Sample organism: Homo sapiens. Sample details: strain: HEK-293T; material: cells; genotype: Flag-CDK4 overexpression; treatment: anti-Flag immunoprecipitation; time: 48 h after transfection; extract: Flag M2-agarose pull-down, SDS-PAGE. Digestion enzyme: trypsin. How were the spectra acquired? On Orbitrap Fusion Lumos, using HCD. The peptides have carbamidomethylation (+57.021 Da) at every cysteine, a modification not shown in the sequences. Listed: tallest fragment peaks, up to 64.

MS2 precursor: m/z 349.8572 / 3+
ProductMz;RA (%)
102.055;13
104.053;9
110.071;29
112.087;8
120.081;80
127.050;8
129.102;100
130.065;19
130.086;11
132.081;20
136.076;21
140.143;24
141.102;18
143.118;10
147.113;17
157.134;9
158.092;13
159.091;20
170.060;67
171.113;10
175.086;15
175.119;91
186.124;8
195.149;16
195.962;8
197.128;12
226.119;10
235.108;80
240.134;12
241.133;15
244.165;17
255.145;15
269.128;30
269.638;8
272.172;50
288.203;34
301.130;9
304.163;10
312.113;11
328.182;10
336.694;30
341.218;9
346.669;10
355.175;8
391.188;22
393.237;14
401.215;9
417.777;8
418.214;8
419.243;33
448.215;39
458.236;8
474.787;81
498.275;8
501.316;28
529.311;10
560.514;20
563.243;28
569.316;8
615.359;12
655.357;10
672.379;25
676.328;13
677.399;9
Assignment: DFLGNTKPR
ID confidence: 0.99
Mods: none; Elemental formula: C46H74N14O14; Calculated mass: 1046.5509 Da; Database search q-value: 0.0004; Precursor neutral mass: 1046.550 Da; Residues whose order the peaks leave open: D1-F2, T6-K7
Interpreted peaks:
  175.119 y1
  120.081 imm(F)
  235.108 a2
  272.172 y2
  336.694 y6^2
  501.316 y4
  672.379 y6
  255.145 y2-NH3
  393.237 y7^2
  158.092 y1-NH3
  615.359 y5
  328.182 y6-NH3^2
  655.357 y6-NH3
  401.215 internal-GNTK
  112.087 imm(R-NH3)